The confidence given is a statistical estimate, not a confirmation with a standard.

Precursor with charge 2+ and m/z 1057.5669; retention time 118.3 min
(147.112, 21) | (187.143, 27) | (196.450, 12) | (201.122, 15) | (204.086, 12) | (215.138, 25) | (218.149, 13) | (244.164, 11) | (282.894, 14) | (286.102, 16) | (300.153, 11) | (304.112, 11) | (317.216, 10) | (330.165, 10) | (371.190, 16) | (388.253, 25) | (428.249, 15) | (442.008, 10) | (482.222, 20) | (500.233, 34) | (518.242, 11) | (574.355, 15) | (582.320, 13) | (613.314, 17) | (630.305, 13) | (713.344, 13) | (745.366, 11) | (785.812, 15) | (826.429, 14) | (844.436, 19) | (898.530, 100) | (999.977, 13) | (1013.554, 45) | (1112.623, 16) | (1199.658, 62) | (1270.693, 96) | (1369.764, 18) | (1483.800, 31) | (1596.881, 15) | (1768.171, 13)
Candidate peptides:
1) TISSELNVASVDPNLSVAVAK: 0.99
Calculated mass: 2113.1267 Da | Explained intensity: 80% | Bonds covered: 14 of 20 | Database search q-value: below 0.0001 | Protein: Conserved oligomeric Golgi complex subunit 5 (COG5, A0A671VD51) | Taxon: Sparus aurata | Precursor neutral mass: 2113.119 Da | Residues whose order the peaks leave open: T1-I2, S3-E5, P13-L15, S16-V17
Identified fragments:
y1 147.112
a2 187.143
y2-NH3 201.122
b2 215.138
y2 218.149
int(SSE-H2O) 286.102
int(SSE) 304.112
y3 317.216
int(SEL) 330.165
b4-H2O 371.190
y4 388.253
b5-H2O 500.233
b5 518.242
y6 574.355
int(PNLSVA) 582.320
b6-H2O 613.314
b7 745.366
b8-H2O 826.429
b8 844.436
y9 898.530
y10 1013.554
y11 1112.623
y12 1199.658
y13 1270.693
y14 1369.764
y15 1483.800
y16 1596.881

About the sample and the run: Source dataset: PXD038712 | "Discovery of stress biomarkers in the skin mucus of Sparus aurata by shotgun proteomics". The sample under study is from Sparus aurata. The sample: material: skin mucus; treatment: hypoxia. Protein cleavage by trypsin. Instrument of acquisition: Q Exactive.